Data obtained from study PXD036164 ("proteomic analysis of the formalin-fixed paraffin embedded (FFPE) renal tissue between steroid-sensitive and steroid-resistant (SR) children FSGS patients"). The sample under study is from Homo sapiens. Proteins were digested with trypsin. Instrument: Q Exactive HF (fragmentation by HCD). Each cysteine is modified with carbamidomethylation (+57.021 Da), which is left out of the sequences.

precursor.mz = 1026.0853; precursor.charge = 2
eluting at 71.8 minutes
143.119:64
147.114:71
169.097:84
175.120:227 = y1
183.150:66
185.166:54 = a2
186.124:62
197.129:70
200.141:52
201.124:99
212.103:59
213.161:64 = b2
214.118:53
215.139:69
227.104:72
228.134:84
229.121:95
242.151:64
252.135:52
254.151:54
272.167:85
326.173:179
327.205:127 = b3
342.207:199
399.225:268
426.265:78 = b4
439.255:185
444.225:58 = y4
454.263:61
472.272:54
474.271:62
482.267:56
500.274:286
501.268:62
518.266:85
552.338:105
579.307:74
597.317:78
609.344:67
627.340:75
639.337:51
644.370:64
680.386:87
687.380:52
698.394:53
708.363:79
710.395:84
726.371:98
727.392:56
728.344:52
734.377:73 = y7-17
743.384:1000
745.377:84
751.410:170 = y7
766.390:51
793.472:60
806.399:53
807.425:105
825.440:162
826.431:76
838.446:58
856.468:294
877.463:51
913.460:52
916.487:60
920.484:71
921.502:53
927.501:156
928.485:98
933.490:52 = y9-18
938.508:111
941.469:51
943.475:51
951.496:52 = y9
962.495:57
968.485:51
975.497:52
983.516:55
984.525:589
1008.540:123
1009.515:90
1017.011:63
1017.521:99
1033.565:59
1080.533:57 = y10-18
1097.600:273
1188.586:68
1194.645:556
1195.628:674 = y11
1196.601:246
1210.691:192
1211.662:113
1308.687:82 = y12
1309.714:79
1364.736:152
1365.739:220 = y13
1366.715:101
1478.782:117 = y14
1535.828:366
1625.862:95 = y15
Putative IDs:
1. LVNVFLGIPFAQ[Deamidated]PPLGPDR | 70%
2. LVNVFLGIPFAQPPLGPDR selected as M+1 | 15%
Either deamidation, or the instrument picked a heavier isotope.
Species: Homo sapiens; Measured neutral mass: 2050.156 Da